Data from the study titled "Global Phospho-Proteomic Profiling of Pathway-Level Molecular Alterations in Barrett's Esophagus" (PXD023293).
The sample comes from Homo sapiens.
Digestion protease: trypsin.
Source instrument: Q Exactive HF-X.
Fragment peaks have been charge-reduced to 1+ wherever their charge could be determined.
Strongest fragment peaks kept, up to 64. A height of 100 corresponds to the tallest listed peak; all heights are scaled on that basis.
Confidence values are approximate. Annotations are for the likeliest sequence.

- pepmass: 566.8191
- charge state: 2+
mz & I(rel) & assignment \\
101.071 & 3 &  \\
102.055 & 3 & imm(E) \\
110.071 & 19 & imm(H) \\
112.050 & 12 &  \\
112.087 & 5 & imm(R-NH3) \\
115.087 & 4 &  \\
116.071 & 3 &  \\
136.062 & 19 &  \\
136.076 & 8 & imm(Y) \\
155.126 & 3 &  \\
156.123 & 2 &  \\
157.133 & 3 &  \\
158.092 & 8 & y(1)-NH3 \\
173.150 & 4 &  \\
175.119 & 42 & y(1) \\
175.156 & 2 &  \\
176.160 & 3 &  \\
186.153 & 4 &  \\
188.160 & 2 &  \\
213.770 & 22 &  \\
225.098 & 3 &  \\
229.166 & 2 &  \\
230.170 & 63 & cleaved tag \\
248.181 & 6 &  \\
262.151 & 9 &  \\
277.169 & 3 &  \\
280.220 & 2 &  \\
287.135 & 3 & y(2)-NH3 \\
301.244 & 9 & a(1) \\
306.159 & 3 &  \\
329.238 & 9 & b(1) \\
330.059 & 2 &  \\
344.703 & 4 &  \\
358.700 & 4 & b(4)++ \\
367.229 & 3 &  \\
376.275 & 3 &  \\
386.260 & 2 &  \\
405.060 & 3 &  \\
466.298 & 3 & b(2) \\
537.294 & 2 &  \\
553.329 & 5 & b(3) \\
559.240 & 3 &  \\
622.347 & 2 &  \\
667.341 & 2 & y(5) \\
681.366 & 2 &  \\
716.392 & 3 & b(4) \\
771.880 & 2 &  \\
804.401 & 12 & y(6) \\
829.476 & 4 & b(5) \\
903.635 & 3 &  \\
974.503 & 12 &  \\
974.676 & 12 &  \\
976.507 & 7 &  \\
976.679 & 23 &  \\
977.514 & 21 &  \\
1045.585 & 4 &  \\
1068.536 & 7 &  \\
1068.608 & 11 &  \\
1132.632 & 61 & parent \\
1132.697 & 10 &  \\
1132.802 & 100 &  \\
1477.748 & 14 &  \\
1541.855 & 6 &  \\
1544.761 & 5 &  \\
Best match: [TMT6plex]-VHSYLER
Chance of being right: 0.95
Mods: a TMT 6/10/11-plex tag on the N-terminus
Elemental formula: C48[13C]4H82N13[15N]O14
Precursor mass error: -0.3 ppm
Intensity explained: 41%
Backbone bonds with an ion: 6 of 6
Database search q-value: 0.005
Species: Homo sapiens
Precursor neutral mass: 1131.624 Da
Residues the ladder does not order: none